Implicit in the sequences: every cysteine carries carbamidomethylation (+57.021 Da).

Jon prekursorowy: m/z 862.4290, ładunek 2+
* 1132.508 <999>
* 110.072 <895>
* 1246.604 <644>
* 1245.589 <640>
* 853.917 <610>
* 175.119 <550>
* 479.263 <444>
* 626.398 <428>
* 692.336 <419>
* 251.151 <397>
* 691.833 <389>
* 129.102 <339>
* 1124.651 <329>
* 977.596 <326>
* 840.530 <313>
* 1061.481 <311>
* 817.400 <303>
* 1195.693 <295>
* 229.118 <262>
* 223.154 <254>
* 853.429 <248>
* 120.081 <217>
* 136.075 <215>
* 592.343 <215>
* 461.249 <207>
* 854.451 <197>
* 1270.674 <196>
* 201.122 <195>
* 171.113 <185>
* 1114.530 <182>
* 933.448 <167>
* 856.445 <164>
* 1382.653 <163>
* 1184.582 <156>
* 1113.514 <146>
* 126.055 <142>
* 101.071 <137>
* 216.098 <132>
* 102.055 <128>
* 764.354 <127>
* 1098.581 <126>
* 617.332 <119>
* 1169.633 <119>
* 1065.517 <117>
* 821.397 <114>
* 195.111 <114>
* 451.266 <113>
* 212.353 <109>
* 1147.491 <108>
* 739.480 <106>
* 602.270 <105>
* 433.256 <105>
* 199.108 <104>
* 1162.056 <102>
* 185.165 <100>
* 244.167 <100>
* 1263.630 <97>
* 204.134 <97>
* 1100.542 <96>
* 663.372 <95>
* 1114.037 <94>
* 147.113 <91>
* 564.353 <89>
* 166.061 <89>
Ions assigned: y1 = 175.12; y5 = 617.33; y7 = 817.40; y9 = 1061.48; y10 = 1132.51; y11 = 1245.59; y12 = 1382.65; y12^2 = 691.83; b2 = 229.12; b4 = 479.26; b5 = 592.34; b6 = 663.37; b4-18 = 461.25; a1 = 102.06; a2 = 201.12; a4 = 451.27; a5 = 564.35; p-18^2 = 853.43; p-17^2 = 853.92; internal-IH-28 = 223.15; internal-IH = 251.15; immonium H = 110.07; y12^2 iso1 = 692.34
Sequence: EVIHLAEDAEAELER (99%)
Mods: none | Theoretical neutral mass: 1722.8424 Da | Matched intensity: 53% | Bond coverage: 8 of 14 | Organism: Mus musculus | Observed mass: 1722.843 Da | Residues whose order the peaks leave open: E1-V2, E7-D8, A9-E10, A11-E14

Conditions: Material from Mus musculus was analysed. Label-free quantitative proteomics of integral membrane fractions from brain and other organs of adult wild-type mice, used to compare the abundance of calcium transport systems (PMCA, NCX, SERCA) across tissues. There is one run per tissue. Conditions of this sample: genotype: wild type; material: intestine; extract: integral membrane fraction (carbonate-extracted); time: adult. Digest: trypsin.